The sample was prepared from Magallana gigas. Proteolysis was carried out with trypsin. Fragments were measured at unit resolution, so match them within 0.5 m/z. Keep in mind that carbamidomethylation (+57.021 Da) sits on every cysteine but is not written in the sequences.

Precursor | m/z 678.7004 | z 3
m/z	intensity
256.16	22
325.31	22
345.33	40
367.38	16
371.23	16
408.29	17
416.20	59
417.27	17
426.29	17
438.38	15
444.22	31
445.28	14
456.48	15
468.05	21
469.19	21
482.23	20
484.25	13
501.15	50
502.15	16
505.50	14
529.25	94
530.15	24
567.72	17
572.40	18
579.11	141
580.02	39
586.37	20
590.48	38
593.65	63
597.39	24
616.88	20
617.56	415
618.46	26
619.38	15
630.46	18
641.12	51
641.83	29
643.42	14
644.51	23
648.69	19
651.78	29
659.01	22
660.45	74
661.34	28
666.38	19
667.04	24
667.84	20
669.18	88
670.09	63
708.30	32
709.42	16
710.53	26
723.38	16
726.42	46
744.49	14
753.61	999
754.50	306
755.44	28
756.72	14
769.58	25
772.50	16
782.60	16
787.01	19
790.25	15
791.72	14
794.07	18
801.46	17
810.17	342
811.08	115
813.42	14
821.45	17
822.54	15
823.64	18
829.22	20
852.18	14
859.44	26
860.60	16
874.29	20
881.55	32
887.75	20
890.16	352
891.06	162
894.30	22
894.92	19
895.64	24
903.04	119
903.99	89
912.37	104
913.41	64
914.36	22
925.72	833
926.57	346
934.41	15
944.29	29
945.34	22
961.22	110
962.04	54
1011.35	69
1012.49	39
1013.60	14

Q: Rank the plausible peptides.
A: LAACLPQSCVLLDHPVLK - secure

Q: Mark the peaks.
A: [(597.39, "y10++"), (753.61, "y13++"), (810.17, "y14++"), (890.16, "y15++"), (925.72, "y16++"), (617.56, "y16+++"), (961.22, "y17++"), (256.16, "b3+"), (416.20, "b4+"), (529.25, "b5+"), (417.27, "b4+ iso1"), (530.15, "b5+ iso1")]

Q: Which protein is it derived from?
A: Amine oxidase (CGI_10025618, K1QUT5), residues 225 to 242 (not unique: other genes encoding it, 2).

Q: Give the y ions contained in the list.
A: y10, y13, y14, y15, y16 and y17.

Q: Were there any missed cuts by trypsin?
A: The peptide contains none.